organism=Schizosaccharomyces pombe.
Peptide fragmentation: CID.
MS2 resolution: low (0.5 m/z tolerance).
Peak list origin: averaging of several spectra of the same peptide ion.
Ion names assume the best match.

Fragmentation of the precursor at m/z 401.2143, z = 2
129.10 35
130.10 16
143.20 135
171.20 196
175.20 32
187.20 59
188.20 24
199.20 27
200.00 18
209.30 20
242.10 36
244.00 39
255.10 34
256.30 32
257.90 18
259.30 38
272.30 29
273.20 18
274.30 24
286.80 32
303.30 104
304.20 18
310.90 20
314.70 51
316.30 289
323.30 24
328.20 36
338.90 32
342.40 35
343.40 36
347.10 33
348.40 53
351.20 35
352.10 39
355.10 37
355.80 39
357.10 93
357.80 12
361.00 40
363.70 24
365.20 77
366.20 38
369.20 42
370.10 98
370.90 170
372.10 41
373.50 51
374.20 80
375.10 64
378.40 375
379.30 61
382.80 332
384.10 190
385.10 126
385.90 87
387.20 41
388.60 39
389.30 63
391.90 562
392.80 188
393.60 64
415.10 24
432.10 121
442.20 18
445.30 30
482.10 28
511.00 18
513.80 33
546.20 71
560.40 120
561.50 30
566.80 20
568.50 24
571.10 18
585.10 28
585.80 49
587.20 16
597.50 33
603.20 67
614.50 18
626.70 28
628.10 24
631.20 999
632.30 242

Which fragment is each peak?
175.20 = y(1) +R | 303.30 = y(2) +Q | 432.10 = y(3) +E | 560.40 = y(4) +Q | 631.20 = y(5) +A | 316.30 = y(5)²⁺ | 171.20 = b(2) +AV | 242.10 = b(3) +A | 370.10 = b(4) +Q | 143.20 = a(2) | 391.90 = prec-H2O²⁺ | 561.50 = y(4) isotope | 632.30 = y(5) isotope

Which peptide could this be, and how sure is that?
AVAQEQR [99%]

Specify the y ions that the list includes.
y1, y2, y3, y4 and y5.